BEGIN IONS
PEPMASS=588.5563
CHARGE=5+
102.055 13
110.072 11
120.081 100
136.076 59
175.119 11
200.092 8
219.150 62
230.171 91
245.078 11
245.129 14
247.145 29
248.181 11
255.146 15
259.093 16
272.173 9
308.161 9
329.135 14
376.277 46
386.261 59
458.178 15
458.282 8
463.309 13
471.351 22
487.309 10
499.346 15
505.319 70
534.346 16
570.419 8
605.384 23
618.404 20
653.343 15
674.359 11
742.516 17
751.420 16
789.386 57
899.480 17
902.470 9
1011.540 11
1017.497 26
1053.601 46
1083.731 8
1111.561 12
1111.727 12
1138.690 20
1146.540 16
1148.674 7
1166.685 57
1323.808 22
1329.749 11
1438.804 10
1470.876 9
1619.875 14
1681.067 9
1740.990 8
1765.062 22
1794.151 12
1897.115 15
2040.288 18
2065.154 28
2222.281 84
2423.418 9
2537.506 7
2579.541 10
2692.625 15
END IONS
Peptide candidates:
- FVIK(tmt)PIDK(tmt)K(tmt)APDFVFYAPR [99%]
Calculated mass: 2937.7453 Da; Error: -0.1 ppm; Matched intensity: 41%; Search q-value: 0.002
Fragment annotation: imm. F at 120.08; tag ion at 230.17; y15 at 2222.28; a2 at 219.15; imm. Y at 136.08; b2 at 247.15; b12 at 2040.29; y7 at 899.48; y17 at 2692.63; y12 at 1897.12; y2-NH3 at 255.15; y5 at 653.34; y4-NH3 2+ at 245.13; y9 at 1111.56; internal-PIDK(tmt)K(tmt)A at 1111.73; y1 at 175.12; y16 at 2579.54; y2 at 272.17; internal-VIK(tmt) at 570.42

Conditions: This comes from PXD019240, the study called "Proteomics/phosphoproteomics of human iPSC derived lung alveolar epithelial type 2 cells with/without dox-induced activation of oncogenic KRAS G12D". This one is from Homo sapiens. Sample details: strain: iPSC line with NKX2-1 GFP and SFTPC tdTomato reporters; material: iPSC-derived alveolar epithelial type 2 cells; genotype: doxycycline-inducible KRAS G12D in AAVS1; extract: whole proteome; tmt mix: doxycycline vs vehicle. The peptides come from proteins digested with trypsin. Run on Q Exactive HF-X. Fragment m/z values are singly charged equivalents where a charge could be assigned, and as recorded otherwise.